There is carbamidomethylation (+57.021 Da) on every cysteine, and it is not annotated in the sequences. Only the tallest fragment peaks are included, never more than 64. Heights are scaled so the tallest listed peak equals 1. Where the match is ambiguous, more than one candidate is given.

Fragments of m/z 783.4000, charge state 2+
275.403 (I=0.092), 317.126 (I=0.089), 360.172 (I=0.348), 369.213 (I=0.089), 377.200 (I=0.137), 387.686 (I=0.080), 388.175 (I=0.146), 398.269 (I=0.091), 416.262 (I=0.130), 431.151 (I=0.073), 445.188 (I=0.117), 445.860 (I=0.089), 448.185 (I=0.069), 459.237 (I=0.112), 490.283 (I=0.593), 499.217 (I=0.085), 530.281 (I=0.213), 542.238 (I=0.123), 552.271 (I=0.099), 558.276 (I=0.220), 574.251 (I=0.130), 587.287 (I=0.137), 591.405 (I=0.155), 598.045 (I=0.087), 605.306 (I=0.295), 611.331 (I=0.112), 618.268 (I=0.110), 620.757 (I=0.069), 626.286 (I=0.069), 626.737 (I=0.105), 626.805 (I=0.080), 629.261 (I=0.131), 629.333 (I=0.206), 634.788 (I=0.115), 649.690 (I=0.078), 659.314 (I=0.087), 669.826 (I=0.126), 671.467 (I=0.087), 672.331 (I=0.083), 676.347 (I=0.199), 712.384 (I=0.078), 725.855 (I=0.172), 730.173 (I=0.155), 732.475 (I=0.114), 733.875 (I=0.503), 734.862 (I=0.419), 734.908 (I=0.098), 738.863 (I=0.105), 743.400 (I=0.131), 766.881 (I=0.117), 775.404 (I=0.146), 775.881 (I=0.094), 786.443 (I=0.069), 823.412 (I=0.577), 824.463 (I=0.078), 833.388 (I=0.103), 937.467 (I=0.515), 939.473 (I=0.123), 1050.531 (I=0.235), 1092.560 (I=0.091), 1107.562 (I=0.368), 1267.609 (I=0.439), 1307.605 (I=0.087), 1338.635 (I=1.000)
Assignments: y12 (1338.635) | y4 (490.283) | y7 (823.412) | y8 (937.467) | y13++ (733.875) | y11 (1267.609) | y10 (1107.562) | y3-NH3 (360.172) | y5 (605.306) | y9 (1050.531) | b6 (629.333) | y6 (676.347) | y3 (377.200) | y5-H2O (587.287) | b7 (743.400) | y12++ (669.826) | int. CGLN (445.188) | b4 (459.237) | b6-H2O (611.331) | y6-NH3 (659.314) | int. NFAD (448.185)
Top hit: VKACGLNFADLMAR
Confidence in the match: 99%
Alternatives: nothing close
Formula: C67H112N20O19S2
Explained intensity: 56%
Backbone bonds with an ion: 11 of 13
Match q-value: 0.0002
Order not fixed by the main ion series: M12-R14

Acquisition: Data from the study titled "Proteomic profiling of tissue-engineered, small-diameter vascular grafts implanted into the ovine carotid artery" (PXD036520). The sample material stems from Ovis aries. The protease used was trypsin. Instrument | timsTOF Pro.